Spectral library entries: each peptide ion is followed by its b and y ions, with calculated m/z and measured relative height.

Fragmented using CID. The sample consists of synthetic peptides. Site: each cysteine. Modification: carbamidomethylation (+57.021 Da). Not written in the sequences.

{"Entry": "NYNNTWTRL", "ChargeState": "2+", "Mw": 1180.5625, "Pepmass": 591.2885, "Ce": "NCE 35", "ms2": {"525.741": [100, "b8++"],"904.464": [80, "y7"],"534.267": [44, "y8++"],"575.330": [44, "y4"],"389.251": [36, "y3"],"278.114": [35, "b2"],"790.421": [24, "y6"],"288.203": [22, "y2"],"676.378": [22, "y5"],"607.247": [13, "b5"],"506.199": [11, "b4"],"452.735": [7, "y7++"],"793.326": [7, "b6"],"392.156": [5, "b3"],"395.714": [4, "y6++"],"894.374": [4, "b7"],"1050.475": [2, "b8"]}}

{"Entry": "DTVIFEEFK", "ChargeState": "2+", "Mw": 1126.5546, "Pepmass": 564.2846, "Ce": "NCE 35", "ms2": {"812.419": [100, "y6"],"699.335": [93, "y5"],"911.487": [40, "y7"],"429.234": [35, "b4"],"316.150": [23, "b3"],"552.266": [17, "y4"],"456.247": [16, "y7++"],"217.082": [9, "b2"],"423.224": [8, "y3"],"981.456": [7, "b8"],"576.303": [6, "b5"],"294.181": [5, "y2"],"705.345": [5, "b6"],"834.388": [4, "b7"],"406.713": [2, "y6++"],"506.771": [2, "y8++"]}}

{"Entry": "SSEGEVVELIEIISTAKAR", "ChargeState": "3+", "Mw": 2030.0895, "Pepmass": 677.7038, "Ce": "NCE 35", "ms2": {"864.499": [100, "y16++"],"929.020": [78, "y17++"],"721.932": [58, "y13++"],"771.467": [56, "y14++"],"930.441": [22, "b9"],"835.988": [17, "y15++"],"607.877": [7, "y11++"],"551.335": [6, "y10++"],"490.178": [4, "b5"],"589.246": [4, "b6"],"633.368": [3, "y6"],"746.452": [3, "y7"],"972.536": [3, "y18++"],"304.114": [2, "b3"],"494.793": [2, "y9++"],"546.336": [2, "y5"],"361.135": [1, "b4"],"374.251": [1, "y3"],"445.288": [1, "y4"],"859.536": [1, "y8"],"988.579": [1, "y9"]}}